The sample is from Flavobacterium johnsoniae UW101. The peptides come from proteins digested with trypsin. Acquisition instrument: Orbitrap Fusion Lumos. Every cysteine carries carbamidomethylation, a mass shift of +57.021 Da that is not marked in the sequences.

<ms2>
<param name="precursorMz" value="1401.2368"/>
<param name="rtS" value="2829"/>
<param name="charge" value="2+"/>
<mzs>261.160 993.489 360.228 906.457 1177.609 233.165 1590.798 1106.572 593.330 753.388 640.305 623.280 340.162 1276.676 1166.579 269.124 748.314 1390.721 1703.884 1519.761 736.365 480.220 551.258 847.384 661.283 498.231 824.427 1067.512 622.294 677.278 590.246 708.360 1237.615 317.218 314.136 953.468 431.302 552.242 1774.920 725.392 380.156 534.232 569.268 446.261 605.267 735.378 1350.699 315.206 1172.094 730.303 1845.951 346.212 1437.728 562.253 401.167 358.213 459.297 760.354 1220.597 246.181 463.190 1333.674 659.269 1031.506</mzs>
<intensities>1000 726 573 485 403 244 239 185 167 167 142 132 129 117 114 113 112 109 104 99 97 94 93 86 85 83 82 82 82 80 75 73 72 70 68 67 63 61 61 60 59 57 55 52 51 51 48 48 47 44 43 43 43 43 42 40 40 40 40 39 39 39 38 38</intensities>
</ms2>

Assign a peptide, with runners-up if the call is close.
* LFVVPGNAGTAAIAENVAISPTDFEAVK: 99%

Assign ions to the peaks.
a2	233.165
y2	246.181
b2	261.160
int(PGN)	269.124
int(PTD)	314.136
y3	317.218
int(PGNA)	340.162
int(FVV)	346.212
b3	360.228
int(SPTD)	401.167
a4	431.302
y4	446.261
b4	459.297
int(PGNAGT)	498.231
int(PTDFE)	590.246
y5	593.330
int(PTDFEA)	661.283
y6	708.360
y8	906.457
y9	993.489
y10	1106.572
y24++	1172.094
y11	1177.609
y12	1276.676
y13	1390.721
y14	1519.761
y15	1590.798
y16	1703.884
y17	1774.920
y18	1845.951

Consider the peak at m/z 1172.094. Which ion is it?
Peak at m/z 1172.094, assigned y24++: the last 24 residues (PGNAGTAAIAENVAISPTDFEAVK), charge 2+.

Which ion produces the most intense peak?
The peak at m/z 261.160 comes from b2, that is, the first 2 residues (LF), charge 1+.

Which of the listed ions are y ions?
y2, y3, y4, y5, y6, y8, y9, y10, y11, y12, y13, y14, y15, y16, y17, y18 and y24.